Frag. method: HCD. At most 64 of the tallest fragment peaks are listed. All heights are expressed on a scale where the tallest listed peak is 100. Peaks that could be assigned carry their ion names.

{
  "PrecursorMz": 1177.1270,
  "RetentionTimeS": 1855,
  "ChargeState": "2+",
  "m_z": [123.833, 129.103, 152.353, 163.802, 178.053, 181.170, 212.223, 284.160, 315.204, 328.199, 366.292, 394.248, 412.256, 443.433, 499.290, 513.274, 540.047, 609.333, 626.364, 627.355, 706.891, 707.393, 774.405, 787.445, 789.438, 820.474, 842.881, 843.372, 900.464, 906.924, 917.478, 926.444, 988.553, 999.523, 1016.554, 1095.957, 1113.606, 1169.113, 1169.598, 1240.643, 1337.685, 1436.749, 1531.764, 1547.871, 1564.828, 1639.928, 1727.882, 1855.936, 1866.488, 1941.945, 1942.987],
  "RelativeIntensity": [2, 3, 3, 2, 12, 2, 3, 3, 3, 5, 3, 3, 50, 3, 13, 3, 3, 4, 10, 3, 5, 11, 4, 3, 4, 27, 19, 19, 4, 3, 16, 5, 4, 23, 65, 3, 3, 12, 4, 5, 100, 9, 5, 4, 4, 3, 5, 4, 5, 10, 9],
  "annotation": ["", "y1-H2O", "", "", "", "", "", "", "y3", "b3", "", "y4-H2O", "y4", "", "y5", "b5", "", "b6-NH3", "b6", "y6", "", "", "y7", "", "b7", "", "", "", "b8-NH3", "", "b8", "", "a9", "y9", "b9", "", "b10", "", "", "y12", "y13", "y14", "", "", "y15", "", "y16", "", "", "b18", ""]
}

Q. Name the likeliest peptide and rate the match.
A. KAQQGLYQVPGPSPQFQSPPAK (0.90)

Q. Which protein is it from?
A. Breast cancer anti-estrogen resistance protein 1 (BCAR1, P56945), residues 122 to 143.